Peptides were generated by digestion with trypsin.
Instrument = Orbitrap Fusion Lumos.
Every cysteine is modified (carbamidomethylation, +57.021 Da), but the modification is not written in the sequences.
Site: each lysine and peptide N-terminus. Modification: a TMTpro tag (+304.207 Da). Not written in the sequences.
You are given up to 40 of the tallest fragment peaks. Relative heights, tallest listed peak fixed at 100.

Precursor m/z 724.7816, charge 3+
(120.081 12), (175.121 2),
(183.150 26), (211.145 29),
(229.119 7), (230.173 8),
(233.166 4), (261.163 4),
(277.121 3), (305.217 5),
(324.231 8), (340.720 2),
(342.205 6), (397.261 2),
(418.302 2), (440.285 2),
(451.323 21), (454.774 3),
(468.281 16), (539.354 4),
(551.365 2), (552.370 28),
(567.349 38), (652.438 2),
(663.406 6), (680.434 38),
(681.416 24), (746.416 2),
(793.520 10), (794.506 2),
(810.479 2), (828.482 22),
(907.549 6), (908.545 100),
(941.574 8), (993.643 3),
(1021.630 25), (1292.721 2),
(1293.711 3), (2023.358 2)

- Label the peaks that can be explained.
    451.323 y1
  552.370 y2
  681.416 y3
  828.482 y4
  941.574 y5
  468.281 b1
  567.349 b2
  680.434 b3
  793.520 b4
  908.545 b5
  1021.630 b6
  663.406 y3-H2O
  810.479 y4-H2O
  440.285 a1
  539.354 a2
  652.438 a3
  183.150 int IP-CO
  211.145 int IP
  229.119 int LD
  233.166 int LF-CO
  261.163 int LF
  277.121 int FE
  324.231 int IPL
  342.205 int ILD
  120.081 immonium F
  305.217 cleaved tag

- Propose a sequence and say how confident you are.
  YVILDIPLLFETK
Probability correct: 99%

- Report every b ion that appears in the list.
  b1, b2, b3, b4, b5 and b6.

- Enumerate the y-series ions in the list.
  y1, y2, y3, y4 and y5.

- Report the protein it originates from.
  Dephospho-CoA kinase domain-containing protein (Dcakd, Q8BHC4), residues 109 to 121.

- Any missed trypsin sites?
  No missed cleavages.